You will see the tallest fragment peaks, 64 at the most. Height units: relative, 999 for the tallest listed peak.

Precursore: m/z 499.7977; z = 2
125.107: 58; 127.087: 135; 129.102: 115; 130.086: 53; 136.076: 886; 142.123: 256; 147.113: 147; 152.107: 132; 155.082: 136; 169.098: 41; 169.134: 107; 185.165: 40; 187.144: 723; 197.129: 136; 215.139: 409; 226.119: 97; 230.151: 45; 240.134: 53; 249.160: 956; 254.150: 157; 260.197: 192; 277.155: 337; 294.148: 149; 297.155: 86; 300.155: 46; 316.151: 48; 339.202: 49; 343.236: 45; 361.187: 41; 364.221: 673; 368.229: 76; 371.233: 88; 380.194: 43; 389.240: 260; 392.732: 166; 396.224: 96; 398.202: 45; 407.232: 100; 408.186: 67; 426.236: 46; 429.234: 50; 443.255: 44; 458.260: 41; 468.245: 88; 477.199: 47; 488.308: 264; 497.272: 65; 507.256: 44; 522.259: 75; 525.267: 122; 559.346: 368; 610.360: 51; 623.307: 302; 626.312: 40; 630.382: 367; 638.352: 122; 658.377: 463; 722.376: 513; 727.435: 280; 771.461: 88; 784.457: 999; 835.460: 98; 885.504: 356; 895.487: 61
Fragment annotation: 147.113 y1+ +K, 260.197 y2+ +L, 389.240 y3+ +E, 488.308 y4+ +V, 559.346 y5+ +A, 630.382 y6+ +A, 727.435 y7+ +P, 364.221 y7++, 784.457 y8+ +G, 392.732 y8++, 885.504 y9+ +T, 443.255 y9++, 215.139 b2+ +LT, 610.360 b7+, 129.102 y1-H2O+, 130.086 y1-NH3+, 371.233 y3-H2O+, 197.129 b2-H2O+, 254.150 b3-H2O+, 187.144 a2+, 127.087 int. GP-CO, 155.082 int. GP, 169.098 int. PA, 226.119 int. GPA, 240.134 int. PAA, 297.155 int. GPAA, 300.155 int. AVE, 339.202 int. PAAV, 468.245 int. PAAVE
Shortlist:
* LTGPAAVELK	99%
PTMs: none; Molecular formula: C45H79N11O14; Precursor mass error: +0.1 ppm; Intensity explained: 54%; Backbone bonds with an ion: 9 of 9; Measured neutral mass: 997.581 Da; Order not shown by the fragments: none

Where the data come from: Conditions of this sample: run type: standard. The experiment used HCD for fragmentation. Sample: chemically synthesised peptides.